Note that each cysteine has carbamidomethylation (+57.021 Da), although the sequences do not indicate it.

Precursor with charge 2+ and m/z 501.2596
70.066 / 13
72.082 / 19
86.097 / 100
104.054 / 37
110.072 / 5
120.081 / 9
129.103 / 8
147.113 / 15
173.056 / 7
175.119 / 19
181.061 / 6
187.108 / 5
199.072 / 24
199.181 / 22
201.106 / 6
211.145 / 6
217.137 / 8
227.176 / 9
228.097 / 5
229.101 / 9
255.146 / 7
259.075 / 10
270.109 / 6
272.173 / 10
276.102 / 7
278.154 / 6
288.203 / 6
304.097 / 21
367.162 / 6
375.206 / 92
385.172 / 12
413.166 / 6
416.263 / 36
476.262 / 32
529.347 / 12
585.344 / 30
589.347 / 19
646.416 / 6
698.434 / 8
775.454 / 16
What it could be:
#1 N(+0.98)GMLPIPMK (very high)
Mods: deamidation on N1
Calculated mass: 1000.5086 Da
Precursor error: -3.9 ppm
Matched intensity: 54%
Bonds covered: 6 of 8
Species: Sordaria macrospora
Observed mass: 1000.505 Da
Ion assignments: 70.066: immonium P; 86.097: immonium L/I; 104.054: immonium M; 129.103: y(1)-H2O; 147.113: y(1); 173.056: b(2); 201.106: internal PM-CO; 211.145: internal LP; 229.101: internal PM; 276.102: a(3); 278.154: y(2); 304.097: b(3); 375.206: y(3); 585.344: y(5); 698.434: y(6)

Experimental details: The sample is from Sordaria macrospora. Experimental condition: material: mycelium; medium: Sordaria Westergaard's medium with 50 nM biotin and 40 mg/L arginine; time: 4 days growth; treatment: biotin boost 10 µM, 30 min; extract: biotin affinity purification (Strep-Tactin). Protein cleavage by trypsin. The mass spectrometer was Q Exactive HF. Multiply charged fragments may be listed at their singly charged m/z, since the data were charge-deconvoluted.